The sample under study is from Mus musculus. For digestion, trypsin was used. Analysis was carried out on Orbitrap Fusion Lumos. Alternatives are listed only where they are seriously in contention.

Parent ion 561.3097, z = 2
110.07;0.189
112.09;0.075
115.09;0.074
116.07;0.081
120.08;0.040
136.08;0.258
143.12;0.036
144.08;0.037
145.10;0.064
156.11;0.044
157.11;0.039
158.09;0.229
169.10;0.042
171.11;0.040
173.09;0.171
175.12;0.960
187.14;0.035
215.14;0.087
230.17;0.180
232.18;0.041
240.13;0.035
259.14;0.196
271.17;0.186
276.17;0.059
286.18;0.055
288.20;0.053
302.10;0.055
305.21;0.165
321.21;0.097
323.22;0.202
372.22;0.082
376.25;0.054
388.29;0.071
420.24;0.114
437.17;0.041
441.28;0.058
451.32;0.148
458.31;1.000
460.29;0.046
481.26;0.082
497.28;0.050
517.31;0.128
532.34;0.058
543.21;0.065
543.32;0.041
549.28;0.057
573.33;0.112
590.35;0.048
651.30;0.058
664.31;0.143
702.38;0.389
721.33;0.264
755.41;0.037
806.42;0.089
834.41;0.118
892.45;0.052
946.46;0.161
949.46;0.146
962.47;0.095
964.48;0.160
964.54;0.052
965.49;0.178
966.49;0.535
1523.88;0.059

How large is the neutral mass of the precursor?
1120.605 Da, which is the difference m/z − 1.00728 multiplied by 2.

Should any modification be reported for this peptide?
Yep: a TMTpro tag on the N-terminus.

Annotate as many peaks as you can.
{"y1": 175.12, "y2": 288.20, "y4": 458.31, "y5": 573.33, "y6": 702.38, "b1": 420.24, "b2": 549.28, "b3": 664.31, "b4": 721.33, "b5": 834.41, "y1-H2O": 157.11, "y1-NH3": 158.09, "y2-NH3": 271.17, "a5": 806.42, "int. GL-CO": 143.12, "int. GL": 171.11, "int. EDG": 302.10, "imm. R-NH3": 112.09, "whole tag": 305.21}

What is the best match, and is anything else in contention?
[+304.2071]-DEDGLLR
Certainty: almost certain, 99%

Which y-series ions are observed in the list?
y1, y2, y4, y5 and y6.

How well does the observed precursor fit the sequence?
Calculated m/z: 561.3097; error: 0.0 ppm.